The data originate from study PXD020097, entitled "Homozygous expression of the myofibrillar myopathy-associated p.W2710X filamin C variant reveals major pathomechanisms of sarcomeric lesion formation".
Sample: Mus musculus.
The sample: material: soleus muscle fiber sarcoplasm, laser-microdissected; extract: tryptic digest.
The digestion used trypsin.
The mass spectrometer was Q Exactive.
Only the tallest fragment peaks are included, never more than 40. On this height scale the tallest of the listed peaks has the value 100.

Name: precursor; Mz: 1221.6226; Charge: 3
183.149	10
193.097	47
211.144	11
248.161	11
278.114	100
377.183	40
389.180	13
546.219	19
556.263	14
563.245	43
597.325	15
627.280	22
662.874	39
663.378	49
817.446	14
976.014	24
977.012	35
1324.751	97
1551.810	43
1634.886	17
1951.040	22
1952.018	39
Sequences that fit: {"[Carbamidomethyl]-YGVGEPLESEPVLAVDPYGPPDPPKNPEVTTITK": "low"}
Precursor neutral mass: 3661.846 Da
Explained peaks:
- PL-CO internal, 183.149
- a1, 193.097
- PL internal, 211.144
- y2, 248.161
- b2, 278.114
- b3, 377.183
- PLESE internal, 556.263
- b5, 563.245
- PYGPPD internal, 627.280
- y12++, 662.874
- y12++ isotope, 663.378
- y15++, 817.446
- y18++, 976.014
- y12, 1324.751
- y18, 1951.040